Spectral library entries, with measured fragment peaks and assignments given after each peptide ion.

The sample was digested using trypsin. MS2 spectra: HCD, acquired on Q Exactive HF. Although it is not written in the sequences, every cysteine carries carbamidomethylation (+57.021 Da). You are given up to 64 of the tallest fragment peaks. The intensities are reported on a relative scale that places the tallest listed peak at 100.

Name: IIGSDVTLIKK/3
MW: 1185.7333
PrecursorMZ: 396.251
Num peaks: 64
117.066 11
120.081 54
129.102 44 y1-H2O
130.087 10 y1-NH3
136.076 8
143.118 11
145.061 9
147.112 27 y1
169.134 38
171.113 11
175.119 16
187.108 12
187.145 5
197.129 15
199.181 100 a2
203.067 4
215.139 22
217.137 34
219.133 3
227.175 21 b2
242.077 29 internal GSD-H2O
242.187 11
245.131 10
246.181 29
257.196 4 y2-H2O
260.087 25 internal GSD
275.208 39 y2
290.147 13
300.156 16
301.155 3
302.081 15
331.161 9
359.154 5 internal GSDV
368.904 4
373.174 4 internal IGSD
388.290 23 y3
403.229 18
411.223 4
429.235 5 internal DVTL
432.236 4
452.283 5 y8^2
471.786 3 y9-H2O^2
480.790 34 y9^2
501.377 22 y4
531.283 4
537.334 9 y10^2
545.332 22
546.334 36
550.298 20
555.276 5
564.308 10
602.424 52 y5
641.336 10
668.353 4 b7-H2O
676.372 4
677.374 36
690.334 4
701.497 16 y6
740.404 4
741.419 4
816.522 19 y7
903.558 5 y8
960.573 20 y9
961.588 10
Confidence in the match: 0.99